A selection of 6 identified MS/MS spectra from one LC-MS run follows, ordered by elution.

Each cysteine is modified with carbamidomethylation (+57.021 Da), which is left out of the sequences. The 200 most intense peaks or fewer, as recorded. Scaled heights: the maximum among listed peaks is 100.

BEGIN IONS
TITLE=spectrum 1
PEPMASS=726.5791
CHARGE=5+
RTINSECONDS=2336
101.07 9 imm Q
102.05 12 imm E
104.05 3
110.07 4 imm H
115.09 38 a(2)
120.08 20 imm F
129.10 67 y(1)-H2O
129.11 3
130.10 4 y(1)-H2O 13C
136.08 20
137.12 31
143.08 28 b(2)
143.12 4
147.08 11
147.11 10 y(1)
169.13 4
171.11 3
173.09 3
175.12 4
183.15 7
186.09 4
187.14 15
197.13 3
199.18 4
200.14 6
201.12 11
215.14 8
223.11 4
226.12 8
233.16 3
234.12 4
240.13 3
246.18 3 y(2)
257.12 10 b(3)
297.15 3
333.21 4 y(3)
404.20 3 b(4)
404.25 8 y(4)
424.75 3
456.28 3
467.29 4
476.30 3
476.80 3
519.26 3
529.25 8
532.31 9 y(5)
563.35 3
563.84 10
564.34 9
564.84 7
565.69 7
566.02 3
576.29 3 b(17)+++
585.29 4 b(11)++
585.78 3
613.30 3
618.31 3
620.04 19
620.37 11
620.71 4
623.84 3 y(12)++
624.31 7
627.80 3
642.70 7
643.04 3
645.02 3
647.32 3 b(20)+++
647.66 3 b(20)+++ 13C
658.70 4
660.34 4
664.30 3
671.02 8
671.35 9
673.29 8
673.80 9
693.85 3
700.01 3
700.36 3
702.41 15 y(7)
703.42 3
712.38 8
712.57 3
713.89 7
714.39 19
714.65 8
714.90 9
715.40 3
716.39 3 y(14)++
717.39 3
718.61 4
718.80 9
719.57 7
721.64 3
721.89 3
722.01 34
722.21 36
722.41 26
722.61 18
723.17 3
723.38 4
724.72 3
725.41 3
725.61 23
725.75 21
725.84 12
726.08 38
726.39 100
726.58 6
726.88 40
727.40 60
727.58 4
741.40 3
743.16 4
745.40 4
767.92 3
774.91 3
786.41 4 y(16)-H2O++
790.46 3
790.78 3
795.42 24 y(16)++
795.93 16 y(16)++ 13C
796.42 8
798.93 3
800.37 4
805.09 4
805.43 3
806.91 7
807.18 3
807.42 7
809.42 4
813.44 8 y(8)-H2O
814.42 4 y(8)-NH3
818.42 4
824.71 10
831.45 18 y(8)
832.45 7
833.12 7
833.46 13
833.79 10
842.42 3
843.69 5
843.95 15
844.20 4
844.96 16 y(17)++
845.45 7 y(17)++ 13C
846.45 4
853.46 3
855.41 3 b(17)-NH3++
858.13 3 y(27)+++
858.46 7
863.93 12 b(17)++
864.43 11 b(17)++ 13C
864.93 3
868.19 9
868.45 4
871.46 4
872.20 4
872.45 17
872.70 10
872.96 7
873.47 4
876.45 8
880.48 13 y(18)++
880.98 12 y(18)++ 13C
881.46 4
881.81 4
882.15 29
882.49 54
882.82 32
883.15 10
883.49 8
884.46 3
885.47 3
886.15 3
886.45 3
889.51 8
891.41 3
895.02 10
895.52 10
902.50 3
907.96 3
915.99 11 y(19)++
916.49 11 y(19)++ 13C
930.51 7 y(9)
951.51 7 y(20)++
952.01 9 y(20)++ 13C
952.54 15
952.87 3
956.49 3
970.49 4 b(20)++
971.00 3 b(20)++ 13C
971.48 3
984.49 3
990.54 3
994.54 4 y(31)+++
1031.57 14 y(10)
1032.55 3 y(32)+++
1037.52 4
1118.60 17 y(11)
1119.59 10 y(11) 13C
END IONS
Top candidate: AANFENHSGKLGATAEKAAAVGTANKSTVEGIQASVK as its M+1 isotope (prob. 0.90)
PTMs: none
Bonds covered: 24 of 36

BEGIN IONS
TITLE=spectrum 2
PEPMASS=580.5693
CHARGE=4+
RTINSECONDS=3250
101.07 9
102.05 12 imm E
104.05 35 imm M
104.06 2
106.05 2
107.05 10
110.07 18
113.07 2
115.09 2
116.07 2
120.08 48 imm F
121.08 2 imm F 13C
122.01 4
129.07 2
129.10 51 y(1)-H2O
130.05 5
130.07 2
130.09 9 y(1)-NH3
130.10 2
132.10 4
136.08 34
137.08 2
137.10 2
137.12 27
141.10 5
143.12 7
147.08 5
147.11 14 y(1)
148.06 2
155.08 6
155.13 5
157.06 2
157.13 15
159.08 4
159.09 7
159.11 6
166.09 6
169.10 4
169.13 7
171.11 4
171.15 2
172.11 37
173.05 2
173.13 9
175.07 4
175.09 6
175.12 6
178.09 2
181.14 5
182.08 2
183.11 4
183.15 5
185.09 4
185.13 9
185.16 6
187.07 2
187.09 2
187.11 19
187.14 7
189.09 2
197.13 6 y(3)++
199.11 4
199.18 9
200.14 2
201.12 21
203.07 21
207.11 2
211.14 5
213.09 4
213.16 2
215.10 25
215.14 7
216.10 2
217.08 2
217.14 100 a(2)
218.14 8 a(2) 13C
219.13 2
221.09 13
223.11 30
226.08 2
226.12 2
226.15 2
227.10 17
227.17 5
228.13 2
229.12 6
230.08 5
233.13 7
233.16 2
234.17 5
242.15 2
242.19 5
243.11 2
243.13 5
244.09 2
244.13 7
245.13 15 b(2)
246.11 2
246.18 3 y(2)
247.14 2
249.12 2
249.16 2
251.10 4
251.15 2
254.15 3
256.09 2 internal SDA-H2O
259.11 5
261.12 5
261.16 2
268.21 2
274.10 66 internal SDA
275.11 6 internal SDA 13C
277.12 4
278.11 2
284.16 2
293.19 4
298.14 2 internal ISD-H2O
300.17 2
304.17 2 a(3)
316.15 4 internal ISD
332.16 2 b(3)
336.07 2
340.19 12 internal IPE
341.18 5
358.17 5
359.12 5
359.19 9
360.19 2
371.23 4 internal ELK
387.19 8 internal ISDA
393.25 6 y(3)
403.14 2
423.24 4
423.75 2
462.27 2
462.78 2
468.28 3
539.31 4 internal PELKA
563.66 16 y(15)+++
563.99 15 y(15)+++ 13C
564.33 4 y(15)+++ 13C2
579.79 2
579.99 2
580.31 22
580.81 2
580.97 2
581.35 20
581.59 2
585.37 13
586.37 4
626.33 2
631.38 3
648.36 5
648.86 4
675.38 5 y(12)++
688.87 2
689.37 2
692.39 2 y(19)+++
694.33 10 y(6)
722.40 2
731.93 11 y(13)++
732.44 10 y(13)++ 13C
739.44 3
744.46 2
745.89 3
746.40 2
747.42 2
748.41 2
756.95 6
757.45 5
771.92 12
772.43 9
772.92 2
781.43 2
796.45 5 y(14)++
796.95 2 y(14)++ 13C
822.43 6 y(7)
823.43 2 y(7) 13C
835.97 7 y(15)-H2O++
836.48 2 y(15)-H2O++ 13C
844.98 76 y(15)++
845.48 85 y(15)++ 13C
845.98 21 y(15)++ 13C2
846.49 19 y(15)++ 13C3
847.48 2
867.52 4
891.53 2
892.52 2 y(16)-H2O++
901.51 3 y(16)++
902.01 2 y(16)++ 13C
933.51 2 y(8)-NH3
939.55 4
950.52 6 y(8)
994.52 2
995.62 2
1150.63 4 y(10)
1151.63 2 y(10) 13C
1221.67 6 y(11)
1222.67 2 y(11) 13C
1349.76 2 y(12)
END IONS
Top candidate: MISDAIPELKASIKKGEDFVK (prob. 0.99)
PTMs: none
Precursor error: -3.2 ppm
Bonds covered: 15 of 20

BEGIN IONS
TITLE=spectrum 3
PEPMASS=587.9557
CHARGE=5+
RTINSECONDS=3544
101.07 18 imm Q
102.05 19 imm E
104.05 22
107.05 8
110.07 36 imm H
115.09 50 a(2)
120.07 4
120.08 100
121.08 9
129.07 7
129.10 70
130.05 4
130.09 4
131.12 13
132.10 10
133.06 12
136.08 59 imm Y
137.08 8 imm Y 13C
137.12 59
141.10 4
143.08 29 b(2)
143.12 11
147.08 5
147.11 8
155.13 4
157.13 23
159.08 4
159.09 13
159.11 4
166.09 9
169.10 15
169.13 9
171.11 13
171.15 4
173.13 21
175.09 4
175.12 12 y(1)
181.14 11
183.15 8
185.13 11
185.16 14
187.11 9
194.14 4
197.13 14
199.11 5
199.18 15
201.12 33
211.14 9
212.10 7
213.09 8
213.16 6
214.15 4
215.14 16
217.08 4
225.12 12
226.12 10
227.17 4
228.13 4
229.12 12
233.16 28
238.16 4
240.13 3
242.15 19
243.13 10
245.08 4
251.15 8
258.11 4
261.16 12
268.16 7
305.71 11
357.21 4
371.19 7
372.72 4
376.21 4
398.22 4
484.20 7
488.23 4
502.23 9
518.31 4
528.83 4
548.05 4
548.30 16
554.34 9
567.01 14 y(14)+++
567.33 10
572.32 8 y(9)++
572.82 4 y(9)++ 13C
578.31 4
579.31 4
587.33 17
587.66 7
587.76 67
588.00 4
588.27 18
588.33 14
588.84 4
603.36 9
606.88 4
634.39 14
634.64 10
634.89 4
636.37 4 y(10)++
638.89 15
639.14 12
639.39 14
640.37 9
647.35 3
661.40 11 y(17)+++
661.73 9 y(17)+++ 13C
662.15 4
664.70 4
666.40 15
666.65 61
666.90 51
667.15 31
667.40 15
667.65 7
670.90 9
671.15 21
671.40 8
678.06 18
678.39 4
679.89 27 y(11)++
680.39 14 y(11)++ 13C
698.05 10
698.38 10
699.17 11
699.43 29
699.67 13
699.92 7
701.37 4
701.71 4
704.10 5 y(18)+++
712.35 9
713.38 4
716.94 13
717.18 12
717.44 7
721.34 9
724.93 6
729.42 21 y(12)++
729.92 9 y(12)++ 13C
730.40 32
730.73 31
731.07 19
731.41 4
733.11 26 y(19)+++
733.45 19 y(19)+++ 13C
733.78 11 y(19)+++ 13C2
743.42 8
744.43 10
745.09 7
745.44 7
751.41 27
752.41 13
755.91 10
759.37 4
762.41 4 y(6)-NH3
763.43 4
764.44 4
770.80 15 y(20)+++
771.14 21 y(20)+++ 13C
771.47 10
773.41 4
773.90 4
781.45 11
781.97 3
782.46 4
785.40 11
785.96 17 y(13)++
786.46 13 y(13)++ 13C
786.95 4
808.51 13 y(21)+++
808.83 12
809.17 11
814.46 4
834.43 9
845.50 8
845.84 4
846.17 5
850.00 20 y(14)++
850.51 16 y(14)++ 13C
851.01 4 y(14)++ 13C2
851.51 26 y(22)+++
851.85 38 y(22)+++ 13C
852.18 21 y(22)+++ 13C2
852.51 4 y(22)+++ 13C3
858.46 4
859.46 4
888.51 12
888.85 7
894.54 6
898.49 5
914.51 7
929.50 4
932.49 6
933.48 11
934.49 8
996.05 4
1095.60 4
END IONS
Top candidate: AALQELLSKGLIKLVSKHRAQVIYTR (prob. 0.90)
PTMs: none
Precursor error: -2.5 ppm
Bonds covered: 14 of 25

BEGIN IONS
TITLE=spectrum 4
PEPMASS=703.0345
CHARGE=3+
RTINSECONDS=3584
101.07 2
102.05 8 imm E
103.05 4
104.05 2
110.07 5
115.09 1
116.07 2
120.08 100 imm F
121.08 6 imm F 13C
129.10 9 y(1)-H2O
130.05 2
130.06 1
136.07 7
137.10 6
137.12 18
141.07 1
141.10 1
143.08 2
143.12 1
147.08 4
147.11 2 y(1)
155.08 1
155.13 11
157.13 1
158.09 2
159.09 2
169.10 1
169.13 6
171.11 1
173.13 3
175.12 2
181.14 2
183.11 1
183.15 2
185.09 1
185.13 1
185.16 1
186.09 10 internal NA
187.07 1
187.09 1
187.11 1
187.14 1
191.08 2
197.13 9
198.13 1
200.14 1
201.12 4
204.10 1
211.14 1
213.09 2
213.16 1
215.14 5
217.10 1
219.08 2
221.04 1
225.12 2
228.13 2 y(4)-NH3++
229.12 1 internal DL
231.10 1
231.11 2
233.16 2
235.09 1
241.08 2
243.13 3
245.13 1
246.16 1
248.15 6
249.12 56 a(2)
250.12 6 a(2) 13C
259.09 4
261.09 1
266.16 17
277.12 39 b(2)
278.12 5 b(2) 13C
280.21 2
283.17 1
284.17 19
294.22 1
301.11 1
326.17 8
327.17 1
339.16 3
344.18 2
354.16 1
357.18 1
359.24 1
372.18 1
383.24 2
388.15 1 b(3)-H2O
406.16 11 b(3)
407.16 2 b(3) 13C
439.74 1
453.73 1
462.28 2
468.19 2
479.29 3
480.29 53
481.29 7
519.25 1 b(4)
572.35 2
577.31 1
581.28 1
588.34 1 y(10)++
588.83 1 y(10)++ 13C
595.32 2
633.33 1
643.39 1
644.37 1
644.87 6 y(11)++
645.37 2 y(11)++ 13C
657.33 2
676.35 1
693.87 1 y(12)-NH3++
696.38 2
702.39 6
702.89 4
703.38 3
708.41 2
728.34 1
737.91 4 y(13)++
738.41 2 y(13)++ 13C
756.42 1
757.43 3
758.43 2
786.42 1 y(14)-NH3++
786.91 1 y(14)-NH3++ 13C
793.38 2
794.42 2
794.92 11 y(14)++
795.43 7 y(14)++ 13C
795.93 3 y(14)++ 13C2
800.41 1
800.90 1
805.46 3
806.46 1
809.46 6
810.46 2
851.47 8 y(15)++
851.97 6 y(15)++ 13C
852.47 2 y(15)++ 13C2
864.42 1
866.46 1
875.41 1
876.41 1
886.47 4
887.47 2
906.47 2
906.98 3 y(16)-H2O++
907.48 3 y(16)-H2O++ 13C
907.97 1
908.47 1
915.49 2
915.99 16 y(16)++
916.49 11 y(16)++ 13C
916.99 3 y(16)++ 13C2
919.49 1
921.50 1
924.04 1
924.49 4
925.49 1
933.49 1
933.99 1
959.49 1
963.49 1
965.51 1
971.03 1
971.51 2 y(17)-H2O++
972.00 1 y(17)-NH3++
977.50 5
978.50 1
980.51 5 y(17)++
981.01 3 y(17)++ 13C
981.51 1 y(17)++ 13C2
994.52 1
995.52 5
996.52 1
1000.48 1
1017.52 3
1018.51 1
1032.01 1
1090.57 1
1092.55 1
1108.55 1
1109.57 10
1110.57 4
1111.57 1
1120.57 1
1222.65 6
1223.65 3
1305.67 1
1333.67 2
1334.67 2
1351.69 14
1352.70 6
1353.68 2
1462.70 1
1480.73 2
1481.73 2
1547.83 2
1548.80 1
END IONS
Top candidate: FEELNADLFRGTLEPVEK (prob. 0.90)
PTMs: none
Precursor error: +8.7 ppm
Bonds covered: 8 of 17

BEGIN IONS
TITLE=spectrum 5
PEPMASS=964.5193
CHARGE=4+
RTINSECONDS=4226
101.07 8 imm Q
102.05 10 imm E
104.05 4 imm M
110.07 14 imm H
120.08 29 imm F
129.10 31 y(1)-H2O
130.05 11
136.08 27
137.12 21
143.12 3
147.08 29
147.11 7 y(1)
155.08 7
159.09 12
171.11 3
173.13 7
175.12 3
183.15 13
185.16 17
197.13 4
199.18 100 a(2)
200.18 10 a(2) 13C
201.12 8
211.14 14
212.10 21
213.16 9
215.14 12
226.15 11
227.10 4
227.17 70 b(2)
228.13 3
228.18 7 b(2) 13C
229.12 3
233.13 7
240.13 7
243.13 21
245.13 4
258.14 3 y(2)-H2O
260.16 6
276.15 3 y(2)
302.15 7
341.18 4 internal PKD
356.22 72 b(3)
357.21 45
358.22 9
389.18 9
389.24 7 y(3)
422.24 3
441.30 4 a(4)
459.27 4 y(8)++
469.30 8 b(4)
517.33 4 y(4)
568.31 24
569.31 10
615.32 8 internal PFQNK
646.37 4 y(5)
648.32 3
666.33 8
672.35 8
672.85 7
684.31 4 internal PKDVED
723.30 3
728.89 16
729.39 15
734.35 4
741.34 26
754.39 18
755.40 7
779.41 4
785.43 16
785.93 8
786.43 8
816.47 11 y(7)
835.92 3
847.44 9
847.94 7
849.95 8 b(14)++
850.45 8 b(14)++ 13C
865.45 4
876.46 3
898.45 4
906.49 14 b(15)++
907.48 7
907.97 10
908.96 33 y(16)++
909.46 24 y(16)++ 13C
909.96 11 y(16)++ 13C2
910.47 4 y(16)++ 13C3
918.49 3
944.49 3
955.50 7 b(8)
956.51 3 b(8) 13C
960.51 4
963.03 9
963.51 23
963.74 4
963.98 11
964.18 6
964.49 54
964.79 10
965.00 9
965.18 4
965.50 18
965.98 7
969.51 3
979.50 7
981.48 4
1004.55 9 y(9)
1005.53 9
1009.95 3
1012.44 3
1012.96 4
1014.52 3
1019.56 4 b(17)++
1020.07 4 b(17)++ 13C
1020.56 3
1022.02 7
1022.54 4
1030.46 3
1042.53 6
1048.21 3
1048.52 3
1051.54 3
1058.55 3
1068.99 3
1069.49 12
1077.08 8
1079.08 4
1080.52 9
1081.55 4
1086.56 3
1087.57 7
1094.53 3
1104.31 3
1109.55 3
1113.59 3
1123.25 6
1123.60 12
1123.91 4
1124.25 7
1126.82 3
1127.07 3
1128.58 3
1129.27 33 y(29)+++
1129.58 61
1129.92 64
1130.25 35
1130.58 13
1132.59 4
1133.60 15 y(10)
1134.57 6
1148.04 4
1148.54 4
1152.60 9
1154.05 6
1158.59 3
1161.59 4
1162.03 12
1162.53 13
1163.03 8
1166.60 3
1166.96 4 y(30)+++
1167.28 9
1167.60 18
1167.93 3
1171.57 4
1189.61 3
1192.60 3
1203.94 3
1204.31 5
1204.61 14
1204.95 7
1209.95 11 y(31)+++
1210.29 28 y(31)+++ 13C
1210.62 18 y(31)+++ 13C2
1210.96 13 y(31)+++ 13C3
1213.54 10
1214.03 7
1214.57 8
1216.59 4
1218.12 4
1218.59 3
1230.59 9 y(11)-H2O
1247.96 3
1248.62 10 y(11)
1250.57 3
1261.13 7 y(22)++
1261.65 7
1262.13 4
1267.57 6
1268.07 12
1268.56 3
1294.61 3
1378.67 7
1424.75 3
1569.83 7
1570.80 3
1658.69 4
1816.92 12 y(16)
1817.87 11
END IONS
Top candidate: IIELPFQNKHLSMFILLPKDVEDESTGLEKIEK as its M+1 isotope (prob. 0.90)
PTMs: none
Bonds covered: 18 of 32

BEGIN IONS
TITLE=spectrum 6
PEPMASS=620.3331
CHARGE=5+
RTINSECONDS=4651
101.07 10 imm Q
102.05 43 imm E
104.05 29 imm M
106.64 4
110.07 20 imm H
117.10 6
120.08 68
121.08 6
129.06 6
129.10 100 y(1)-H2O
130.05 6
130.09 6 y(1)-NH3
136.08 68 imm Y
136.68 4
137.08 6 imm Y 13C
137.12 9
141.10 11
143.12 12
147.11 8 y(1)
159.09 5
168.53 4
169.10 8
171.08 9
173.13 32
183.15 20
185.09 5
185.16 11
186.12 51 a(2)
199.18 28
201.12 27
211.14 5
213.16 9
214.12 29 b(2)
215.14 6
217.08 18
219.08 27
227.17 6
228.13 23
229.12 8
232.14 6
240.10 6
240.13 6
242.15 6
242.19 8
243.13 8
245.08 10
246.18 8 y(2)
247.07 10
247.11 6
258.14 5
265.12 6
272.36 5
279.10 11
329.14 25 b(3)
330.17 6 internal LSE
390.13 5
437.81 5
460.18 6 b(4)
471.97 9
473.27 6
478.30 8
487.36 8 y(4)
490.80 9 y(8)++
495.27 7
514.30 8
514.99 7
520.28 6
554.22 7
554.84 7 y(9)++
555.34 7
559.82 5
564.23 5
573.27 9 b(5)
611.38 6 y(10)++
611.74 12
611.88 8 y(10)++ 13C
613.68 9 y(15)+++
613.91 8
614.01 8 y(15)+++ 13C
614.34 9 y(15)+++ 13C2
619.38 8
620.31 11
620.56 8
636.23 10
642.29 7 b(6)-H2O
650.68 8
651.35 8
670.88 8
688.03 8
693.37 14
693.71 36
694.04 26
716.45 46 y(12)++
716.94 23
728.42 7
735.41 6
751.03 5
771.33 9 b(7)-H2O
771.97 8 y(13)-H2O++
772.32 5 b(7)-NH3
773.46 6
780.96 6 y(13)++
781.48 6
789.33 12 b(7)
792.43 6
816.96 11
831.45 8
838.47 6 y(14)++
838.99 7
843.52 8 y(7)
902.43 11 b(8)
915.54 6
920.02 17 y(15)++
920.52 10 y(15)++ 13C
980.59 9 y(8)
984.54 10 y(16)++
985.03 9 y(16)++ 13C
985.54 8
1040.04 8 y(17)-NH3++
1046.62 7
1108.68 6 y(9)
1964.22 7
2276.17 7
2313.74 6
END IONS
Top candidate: NVDMLSELVQEYDEPILKHLQDIKVK as its M+1 isotope (prob. 0.90)
PTMs: none
Bonds covered: 18 of 25

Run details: The origin of the sample is Homo sapiens. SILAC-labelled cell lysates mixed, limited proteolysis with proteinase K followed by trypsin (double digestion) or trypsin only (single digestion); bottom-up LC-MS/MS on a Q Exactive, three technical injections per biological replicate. Sample details: material: cell lysate; method: SILAC, Q Exactive; silac pair: MCF-10A vs MCF-7. For digestion, trypsin was used. Note that fragmentation was by HCD.